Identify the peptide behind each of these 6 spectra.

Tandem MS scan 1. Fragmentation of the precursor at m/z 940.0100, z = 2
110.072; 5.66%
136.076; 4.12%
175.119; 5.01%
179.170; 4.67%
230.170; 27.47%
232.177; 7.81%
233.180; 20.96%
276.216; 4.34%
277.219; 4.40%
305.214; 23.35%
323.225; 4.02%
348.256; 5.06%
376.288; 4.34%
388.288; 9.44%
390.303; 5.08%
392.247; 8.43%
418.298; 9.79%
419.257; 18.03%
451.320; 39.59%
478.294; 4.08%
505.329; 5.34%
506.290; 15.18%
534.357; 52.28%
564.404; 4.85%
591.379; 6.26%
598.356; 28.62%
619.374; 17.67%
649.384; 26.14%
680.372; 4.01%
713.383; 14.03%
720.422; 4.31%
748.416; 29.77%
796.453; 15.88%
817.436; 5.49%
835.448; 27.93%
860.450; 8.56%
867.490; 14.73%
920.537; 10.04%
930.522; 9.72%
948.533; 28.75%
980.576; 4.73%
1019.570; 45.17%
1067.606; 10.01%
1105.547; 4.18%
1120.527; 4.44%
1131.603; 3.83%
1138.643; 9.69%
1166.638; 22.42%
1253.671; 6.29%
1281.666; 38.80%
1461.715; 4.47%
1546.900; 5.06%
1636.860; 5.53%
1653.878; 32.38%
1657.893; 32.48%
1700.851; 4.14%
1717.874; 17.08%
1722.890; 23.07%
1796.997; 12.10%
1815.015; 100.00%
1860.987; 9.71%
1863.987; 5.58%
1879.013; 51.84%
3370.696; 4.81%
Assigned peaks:
451.320  y1
598.356  y2
713.383  y3
860.450  y4
1131.603  y7
419.257  b1
506.290  b2
619.374  b3
748.416  b4
835.448  b5
948.533  b6
1019.570  b7
1166.638  b8
1281.666  b9
534.357  y2-CH4SO
649.384  y3-CH4SO
796.453  y4-CH4SO
867.490  y5-CH4SO
980.576  y6-CH4SO
1067.606  y7-CH4SO
817.436  b5-H2O
930.522  b6-H2O
478.294  a2
591.379  a3
720.422  a4
920.537  a6
1138.643  a8
1253.671  a9
1879.013  precursor
305.214  cleaved tag
Proposed peptides:
1. [TMTpro]-NSLESLAFN[Deamidated]M[Oxidation]K[TMTpro], confident
Modifications: a TMTpro tag on the N-terminus, deamidation on N9, oxidation on M10 and a TMTpro tag on K11
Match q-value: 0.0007

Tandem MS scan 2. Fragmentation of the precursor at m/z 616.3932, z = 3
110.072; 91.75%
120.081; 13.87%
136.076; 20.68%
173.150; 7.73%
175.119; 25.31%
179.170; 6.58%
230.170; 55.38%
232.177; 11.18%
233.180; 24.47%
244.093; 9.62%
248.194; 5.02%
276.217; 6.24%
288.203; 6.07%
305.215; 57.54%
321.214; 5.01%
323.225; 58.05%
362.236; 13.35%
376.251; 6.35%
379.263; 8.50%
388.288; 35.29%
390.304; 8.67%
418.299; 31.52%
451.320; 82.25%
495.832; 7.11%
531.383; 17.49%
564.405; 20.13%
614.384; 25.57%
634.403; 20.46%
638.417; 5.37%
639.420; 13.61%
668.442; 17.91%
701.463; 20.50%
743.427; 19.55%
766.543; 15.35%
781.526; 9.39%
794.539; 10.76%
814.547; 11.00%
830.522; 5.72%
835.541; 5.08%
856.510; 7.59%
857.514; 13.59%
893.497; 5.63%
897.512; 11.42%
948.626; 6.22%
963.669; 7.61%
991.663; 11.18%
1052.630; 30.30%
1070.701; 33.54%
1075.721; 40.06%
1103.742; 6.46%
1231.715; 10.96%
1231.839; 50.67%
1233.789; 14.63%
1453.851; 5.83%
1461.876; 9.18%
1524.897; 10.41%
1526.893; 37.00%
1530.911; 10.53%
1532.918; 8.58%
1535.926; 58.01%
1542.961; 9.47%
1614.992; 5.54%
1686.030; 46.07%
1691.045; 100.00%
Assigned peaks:
451.320  y1
614.384  y2
743.427  y3
856.510  y4
1052.630  y6
362.236  b1
794.539  b2
495.832  b4^2+
1103.742  b5
766.543  a2
136.076  imm(Y)
305.215  cleaved tag
857.514  y4 iso1
Proposed peptides:
1. [TMTpro]-GK[TMTpro]PVLEYK[TMTpro] via the M+1 peak, confident
Modifications: a TMTpro tag on the N-terminus, a TMTpro tag on K2 and a TMTpro tag on K8
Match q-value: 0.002

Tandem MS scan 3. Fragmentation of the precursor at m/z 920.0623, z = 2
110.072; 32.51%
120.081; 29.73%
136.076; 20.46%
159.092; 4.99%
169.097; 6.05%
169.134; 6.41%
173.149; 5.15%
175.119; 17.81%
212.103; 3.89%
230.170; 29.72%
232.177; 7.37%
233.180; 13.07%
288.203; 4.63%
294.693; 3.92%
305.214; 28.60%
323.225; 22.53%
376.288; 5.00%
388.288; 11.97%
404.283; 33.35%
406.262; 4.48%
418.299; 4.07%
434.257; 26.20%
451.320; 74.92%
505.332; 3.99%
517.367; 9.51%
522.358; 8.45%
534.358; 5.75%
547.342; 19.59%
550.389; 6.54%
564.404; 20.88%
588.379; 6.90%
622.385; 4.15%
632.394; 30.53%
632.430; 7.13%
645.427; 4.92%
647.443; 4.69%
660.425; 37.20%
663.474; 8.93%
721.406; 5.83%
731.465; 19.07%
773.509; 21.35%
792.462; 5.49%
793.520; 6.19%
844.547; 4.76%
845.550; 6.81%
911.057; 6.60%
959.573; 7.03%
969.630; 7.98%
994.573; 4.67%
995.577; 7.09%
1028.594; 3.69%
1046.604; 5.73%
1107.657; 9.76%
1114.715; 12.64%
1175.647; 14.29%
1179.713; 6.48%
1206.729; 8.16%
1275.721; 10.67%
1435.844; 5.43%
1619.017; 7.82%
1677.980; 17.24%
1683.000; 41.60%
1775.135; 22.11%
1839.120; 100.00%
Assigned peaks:
451.320  y1
564.404  y2
663.474  y3
994.573  y6
1107.657  y7
1206.729  y8
404.283  b1
517.367  b2
632.394  b3
731.465  b4
844.547  b5
1046.604  b7
1175.647  b8
1028.594  b7-H2O
376.288  a1
305.214  cleaved tag
845.550  b5 iso1
995.577  y6 iso1
Proposed peptides:
1. [TMTpro]-VLDVLSDEVLK[TMTpro] via the M+1 peak, confident
Modifications: a TMTpro tag on the N-terminus and a TMTpro tag on K11
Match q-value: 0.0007

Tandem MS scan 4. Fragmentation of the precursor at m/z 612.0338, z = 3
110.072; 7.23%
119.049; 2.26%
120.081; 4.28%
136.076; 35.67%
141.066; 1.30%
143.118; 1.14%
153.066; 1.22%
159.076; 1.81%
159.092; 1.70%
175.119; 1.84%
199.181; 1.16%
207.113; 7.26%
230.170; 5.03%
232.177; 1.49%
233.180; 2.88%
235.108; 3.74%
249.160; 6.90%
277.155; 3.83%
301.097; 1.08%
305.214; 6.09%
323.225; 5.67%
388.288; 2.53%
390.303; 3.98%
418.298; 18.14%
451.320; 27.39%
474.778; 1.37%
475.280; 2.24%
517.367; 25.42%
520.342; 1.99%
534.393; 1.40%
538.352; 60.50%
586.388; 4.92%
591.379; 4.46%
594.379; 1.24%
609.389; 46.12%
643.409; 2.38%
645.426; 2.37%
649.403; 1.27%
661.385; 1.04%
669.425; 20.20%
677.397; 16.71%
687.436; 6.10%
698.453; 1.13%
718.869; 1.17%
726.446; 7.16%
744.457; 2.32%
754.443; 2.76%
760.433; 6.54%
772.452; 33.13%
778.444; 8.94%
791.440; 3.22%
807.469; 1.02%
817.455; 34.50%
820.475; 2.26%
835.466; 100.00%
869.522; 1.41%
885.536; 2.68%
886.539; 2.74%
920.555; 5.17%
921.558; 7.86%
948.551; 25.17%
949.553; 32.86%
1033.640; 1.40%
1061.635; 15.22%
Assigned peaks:
451.320  y1
538.352  y2
609.389  y3
772.452  y4
885.536  y5
418.298  b1
517.367  b2
677.397  b3
778.444  b4
835.466  b5
948.551  b6
1061.635  b7
520.342  y2-H2O
591.379  y3-H2O
754.443  y4-H2O
760.433  b4-H2O
817.455  b5-H2O
390.303  a1
649.403  a3
807.469  a5
920.555  a6
1033.640  a7
141.066  int TG-H2O
159.076  int TG
207.113  int YA-CO
235.108  int YA
249.160  int LY-CO
277.155  int LY
136.076  imm(Y)
305.214  cleaved tag
886.539  y5 iso1
921.558  a6 iso1
949.553  b6 iso1
Proposed peptides:
1. [TMTpro]-LVC[Carbamidomethyl]TGLLYASK[TMTpro] via the M+1 peak, confident
Modifications: a TMTpro tag on the N-terminus, carbamidomethylation on C3 and a TMTpro tag on K11
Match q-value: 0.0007

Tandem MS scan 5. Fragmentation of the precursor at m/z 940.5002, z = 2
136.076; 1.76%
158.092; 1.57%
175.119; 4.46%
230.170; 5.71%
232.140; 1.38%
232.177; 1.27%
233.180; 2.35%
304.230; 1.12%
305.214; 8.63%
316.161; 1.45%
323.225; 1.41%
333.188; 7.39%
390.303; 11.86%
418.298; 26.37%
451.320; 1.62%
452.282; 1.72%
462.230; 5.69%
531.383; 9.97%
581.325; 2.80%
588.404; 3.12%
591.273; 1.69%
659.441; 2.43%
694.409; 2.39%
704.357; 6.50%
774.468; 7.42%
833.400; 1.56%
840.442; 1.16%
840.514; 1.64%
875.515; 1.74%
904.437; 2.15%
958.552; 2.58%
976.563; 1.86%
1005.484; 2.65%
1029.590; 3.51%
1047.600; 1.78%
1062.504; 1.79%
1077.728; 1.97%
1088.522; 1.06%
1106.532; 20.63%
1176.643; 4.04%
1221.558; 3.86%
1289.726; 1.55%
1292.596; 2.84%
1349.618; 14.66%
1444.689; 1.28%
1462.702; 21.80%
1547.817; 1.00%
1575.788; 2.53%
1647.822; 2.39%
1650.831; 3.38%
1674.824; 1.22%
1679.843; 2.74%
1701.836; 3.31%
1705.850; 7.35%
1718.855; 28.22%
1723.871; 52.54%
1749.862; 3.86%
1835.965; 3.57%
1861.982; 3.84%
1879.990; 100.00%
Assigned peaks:
175.119  y1
232.140  y2
333.188  y3
462.230  y4
591.273  y5
704.357  y6
833.400  y7
904.437  y8
1005.484  y9
1106.532  y10
1221.558  y11
1292.596  y12
1349.618  y13
1462.702  y14
418.298  b1
531.383  b2
588.404  b3
659.441  b4
774.468  b5
875.515  b6
976.563  b7
1047.600  b8
1176.643  b9
1289.726  b10
1547.817  b12
158.092  y1-NH3
316.161  y3-NH3
1088.522  y10-H2O
1444.689  y14-H2O
958.552  b7-H2O
1029.590  b8-H2O
390.303  a1
1879.990  precursor
305.214  cleaved tag
Proposed peptides:
1. [TMTpro]-ILGADTTAELQ[Deamidated]ETGR, confident
Modifications: a TMTpro tag on the N-terminus and deamidation on Q11
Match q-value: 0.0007

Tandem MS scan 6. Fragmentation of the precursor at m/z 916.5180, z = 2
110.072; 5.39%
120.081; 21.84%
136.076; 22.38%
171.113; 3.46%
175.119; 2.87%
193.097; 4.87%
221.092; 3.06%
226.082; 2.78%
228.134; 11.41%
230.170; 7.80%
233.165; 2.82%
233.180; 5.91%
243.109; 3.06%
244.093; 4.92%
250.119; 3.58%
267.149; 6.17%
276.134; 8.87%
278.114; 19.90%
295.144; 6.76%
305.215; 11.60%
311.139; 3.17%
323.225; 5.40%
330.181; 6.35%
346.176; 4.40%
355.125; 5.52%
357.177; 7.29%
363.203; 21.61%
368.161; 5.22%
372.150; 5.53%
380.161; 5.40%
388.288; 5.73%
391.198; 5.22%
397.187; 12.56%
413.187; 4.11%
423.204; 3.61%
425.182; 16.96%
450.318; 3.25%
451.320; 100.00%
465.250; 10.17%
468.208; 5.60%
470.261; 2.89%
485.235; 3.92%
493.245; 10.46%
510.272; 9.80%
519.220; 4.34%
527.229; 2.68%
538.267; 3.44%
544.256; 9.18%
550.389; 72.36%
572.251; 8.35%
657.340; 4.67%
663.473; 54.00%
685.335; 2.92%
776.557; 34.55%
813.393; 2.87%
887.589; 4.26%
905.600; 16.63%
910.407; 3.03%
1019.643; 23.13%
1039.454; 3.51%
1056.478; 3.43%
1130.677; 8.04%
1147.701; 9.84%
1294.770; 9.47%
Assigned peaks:
451.320  y1
550.389  y2
663.473  y3
776.557  y4
905.600  y5
1019.643  y6
1147.701  y7
1294.770  y8
171.113  b2
228.134  b3
391.198  b4
538.267  b5
685.335  b6
813.393  b7
1056.478  b9
887.589  y5-H2O
1130.677  y7-NH3
910.407  b8-NH3
1039.454  b9-NH3
363.203  a4
510.272  a5
657.340  a6
193.097  int GY-CO
221.092  int GY
226.082  int NE-H2O
243.109  int QN
244.093  int NE
267.149  int FF-CO
276.134  int FQ
278.114  int GGY
295.144  int FF
311.139  int YF
357.177  int NEL
368.161  int GYF
372.150  int QNE
423.204  int FFQ
425.182  int GGYF
470.261  int NELL
485.235  int QNEL
519.220  int FQNE
120.081  imm(F)
136.076  imm(Y)
305.215  cleaved tag
Proposed peptides:
1. IGGYFFQNELLVK[TMTpro], confident
Modifications: a TMTpro tag on K13
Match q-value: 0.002

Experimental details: The sample originates from Python bivittatus. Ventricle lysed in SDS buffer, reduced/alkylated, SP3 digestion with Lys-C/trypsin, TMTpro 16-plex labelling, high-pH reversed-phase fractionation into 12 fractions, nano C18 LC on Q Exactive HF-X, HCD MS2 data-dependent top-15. Protein cleavage by trypsin. MS/MS acquired on Q Exactive HF-X. These are deconvoluted peaks, so an ion of higher charge, the precursor included, can appear at its 1+ m/z.